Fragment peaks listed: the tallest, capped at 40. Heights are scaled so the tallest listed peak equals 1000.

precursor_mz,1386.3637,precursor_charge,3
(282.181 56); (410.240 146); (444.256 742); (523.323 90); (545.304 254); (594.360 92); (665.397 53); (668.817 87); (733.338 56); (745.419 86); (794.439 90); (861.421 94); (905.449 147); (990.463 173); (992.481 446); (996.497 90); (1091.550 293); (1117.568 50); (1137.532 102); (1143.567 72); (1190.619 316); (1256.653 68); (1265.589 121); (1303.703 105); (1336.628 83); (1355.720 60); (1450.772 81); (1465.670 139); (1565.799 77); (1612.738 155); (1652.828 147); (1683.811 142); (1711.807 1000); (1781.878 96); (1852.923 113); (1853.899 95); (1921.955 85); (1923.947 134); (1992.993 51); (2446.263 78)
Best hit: [Gln->pyro-Glu]-QPRPQEAAEFQAEFVPIAQLAAESDFIVVSC[Carbamidomethyl]SLTPATR
Estimated probability: 99%
PTMs: cyclisation to pyroglutamate on the N-terminus and carbamidomethylation on C31
Monoisotopic mass: 4156.0575 Da
Mass error: +2.8 ppm
Explained intensity: 92%
Bonds covered: 24 of 37
Order not shown by the fragments: Q1-A8, P16-I17, Q19-L20, S32-L33, P35-R38
Peak annotations: 1711.807 -> b15, 444.256 -> y4, 992.481 -> y9, 1190.619 -> y11, 1091.550 -> y10, 545.304 -> y5, 990.463 -> b9, 1612.738 -> b14, 1652.828 -> y15, 905.449 -> y8, 410.240 -> int(PIAQ), 1683.811 -> a15, 1465.670 -> b13, 1923.947 -> y18, 1265.589 -> b11, 1852.923 -> y17, 1303.703 -> y12, 1137.532 -> b10, 1781.878 -> y16, 861.421 -> b8, 594.360 -> int(PIAQLA), 523.323 -> int(PIAQL), 668.817 -> b12 2+, 745.419 -> y7, 1921.955 -> b17, 1336.628 -> b12, 1450.772 -> y13, 2446.263 -> y23, 1565.799 -> y14, 282.181 -> int(PIA), 733.338 -> b13 2+, 1992.993 -> b18, 1117.568 -> b20 2+

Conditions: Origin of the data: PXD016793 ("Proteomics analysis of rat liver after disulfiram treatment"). The sample comes from Rattus norvegicus. The sample: strain: Sprague-Dawley; material: liver; treatment: disulfiram; dose: 100 mg/kg body weight; medium: standard diet; time: 12 weeks. The protease used was trypsin. Instrument = Q Exactive; fragmentation = HCD.